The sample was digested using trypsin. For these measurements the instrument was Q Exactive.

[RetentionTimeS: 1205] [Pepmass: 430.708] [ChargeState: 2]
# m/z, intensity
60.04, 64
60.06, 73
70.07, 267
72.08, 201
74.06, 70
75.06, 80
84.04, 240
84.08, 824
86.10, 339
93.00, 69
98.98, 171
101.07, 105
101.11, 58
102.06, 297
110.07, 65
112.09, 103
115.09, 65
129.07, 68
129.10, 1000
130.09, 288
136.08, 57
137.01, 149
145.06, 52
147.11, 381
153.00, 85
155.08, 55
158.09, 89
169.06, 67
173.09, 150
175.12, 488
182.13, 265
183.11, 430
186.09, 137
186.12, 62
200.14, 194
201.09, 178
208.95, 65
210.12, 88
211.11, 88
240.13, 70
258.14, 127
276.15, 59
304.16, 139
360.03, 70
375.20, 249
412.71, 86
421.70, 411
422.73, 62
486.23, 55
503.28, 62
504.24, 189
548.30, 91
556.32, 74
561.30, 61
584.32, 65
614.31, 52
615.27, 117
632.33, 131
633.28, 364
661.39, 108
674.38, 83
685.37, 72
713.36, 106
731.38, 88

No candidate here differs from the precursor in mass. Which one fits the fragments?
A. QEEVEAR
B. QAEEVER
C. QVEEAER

(C)

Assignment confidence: confident, 99%
Labelled peaks:
72.08: V immonium
84.04: E-18 immonium
101.07: a1
102.06: E immonium
112.09: R-17 immonium
158.09: y1-17
175.12: y1
200.14: a2
210.12: b2-18
211.11: b2-17
304.16: y2
375.20: y3
421.70: precursor-18^2
486.23: b4
504.24: y4
615.27: y5-18
633.28: y5